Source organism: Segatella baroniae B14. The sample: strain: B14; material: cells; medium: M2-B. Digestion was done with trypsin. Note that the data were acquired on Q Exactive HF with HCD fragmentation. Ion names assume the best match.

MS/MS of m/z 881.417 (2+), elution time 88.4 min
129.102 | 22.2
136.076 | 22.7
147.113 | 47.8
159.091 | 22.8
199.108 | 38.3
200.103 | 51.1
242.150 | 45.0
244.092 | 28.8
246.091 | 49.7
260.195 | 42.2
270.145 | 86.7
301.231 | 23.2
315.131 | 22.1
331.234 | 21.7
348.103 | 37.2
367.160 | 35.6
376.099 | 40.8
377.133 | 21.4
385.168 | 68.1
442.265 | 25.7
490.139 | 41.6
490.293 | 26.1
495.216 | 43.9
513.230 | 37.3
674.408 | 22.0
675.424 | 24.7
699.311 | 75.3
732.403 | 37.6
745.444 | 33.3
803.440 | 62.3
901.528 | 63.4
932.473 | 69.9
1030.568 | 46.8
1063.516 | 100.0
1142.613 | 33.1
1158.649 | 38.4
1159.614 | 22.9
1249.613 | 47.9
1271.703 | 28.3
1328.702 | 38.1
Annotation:
  147.113 y1 +K
  260.195 y2 +L
  331.234 y3 +A
  732.403 y6 +SWQ
  803.440 y7 +A
  932.473 y8 +E
  1063.516 y9 +M
  1249.613 y10 +W
  199.108 b2 +[Formyl]-LG
  270.145 b3 +A
  385.168 b4 +D
  513.230 b5 +Q
  699.311 b6 +W
  129.102 y1-H2O
  442.265 y4-NH3
  367.160 b4-H2O
  495.216 b5-H2O
  242.150 a3
  200.103 QA internal
  244.092 DQ internal
  315.131 ADQ internal
  159.091 imm(W)
Peptide: [Formyl]-LGADQWMEASWQALK [0.90]
Modified residues: formylation on the N-terminus
Formula: C79H116N20O24S
Theoretical neutral mass: 1760.8192 Da
Share of listed intensity explained: 63%
Bonds covered: 11 of 14
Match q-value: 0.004
Protein: Putative RagA protein (PBR_0001, D8DXH1)
Protein's organism: Segatella baroniae
Precursor neutral mass: 1760.819 Da
Order not fixed by the main ion series: L1-G2, S10-Q12